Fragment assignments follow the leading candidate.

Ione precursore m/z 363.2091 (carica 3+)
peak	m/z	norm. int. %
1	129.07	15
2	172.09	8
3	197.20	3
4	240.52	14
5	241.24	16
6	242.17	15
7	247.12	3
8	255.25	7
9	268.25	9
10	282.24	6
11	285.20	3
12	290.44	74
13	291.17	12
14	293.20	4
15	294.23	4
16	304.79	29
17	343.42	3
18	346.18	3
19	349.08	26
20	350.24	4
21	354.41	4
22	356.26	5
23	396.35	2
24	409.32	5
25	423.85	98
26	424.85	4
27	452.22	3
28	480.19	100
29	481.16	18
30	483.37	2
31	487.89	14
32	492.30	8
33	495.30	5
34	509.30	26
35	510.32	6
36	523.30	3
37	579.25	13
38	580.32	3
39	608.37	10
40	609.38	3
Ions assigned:
| m/z | ion |
|---|---|
| 240.52 | y3++ |
| 255.25 | b5++ |
| 290.44 | y4++ |
| 304.79 | b6++ |
| 349.08 | y2+ |
| 350.24 | y2+ iso1 |
| 396.35 | b4+ |
| 423.85 | y7++ |
| 480.19 | y3+ |
| 481.16 | y3+ iso1 |
| 487.89 | y8++ |
| 492.30 | b5-NH3+ |
| 509.30 | b5+ |
| 510.32 | b5+ iso1 |
| 579.25 | y4+ |
| 580.32 | y4+ iso1 |
| 608.37 | b6+ |
| 609.38 | b6+ iso1 |
Proposed sequence: LKPGIVMC(pam)R
Reliability: favoured, 75%
Precursor neutral mass: 1086.605 Da

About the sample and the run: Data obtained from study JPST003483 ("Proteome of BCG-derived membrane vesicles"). Material from Mycobacterium tuberculosis variant bovis BCG was analysed. Recorded for this sample: strain: BCG; material: membrane vesicles; extract: SDS-PAGE in-gel tryptic digest. Cleavage enzyme: trypsin. Mass spectrometer: LTQ Orbitrap Velos Pro. Expect fragment mass errors of up to 0.5 m/z.